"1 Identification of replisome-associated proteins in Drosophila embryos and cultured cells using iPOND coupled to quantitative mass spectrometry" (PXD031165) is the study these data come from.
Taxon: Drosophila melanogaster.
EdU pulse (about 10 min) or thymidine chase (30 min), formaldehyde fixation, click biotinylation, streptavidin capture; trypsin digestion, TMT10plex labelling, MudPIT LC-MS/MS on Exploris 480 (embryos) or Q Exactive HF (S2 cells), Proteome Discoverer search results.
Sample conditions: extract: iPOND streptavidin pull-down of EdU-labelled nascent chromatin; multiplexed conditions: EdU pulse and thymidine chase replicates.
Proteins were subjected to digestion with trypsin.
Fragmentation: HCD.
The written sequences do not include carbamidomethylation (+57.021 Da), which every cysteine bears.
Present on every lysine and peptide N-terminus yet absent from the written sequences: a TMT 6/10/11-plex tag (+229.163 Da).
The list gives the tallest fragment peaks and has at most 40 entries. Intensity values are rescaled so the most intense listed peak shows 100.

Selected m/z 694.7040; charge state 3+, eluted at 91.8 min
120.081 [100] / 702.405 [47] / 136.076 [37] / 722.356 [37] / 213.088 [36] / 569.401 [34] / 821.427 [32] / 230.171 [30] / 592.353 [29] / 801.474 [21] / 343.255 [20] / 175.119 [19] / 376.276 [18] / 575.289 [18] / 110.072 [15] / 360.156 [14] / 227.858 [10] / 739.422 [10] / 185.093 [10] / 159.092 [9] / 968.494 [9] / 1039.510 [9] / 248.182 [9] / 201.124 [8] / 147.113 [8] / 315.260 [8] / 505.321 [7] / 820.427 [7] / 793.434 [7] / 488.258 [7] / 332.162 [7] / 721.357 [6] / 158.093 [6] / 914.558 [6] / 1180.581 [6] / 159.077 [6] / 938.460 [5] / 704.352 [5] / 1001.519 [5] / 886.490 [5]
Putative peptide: IPFDVLETSEAETVFR
Posterior probability: 0.90
Could also be: none
Modified residues: only the fixed ones
Formula: C92[13C]4H149N20[15N]O30
Calculated mass: 2081.0884 Da
Intensity explained: 42%
Bonds covered: 7 of 15
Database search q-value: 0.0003
Taxon: Drosophila melanogaster
Peaks accounted for: F immonium at 120.081; y1-NH3 at 158.093; y1 at 175.119; cleaved tag at 230.171; a1 at 315.260; b1 at 343.255; PFD internal at 360.156; b4 at 702.405; b5 at 801.474; b6 at 914.558; y8 at 938.460; y9 at 1039.510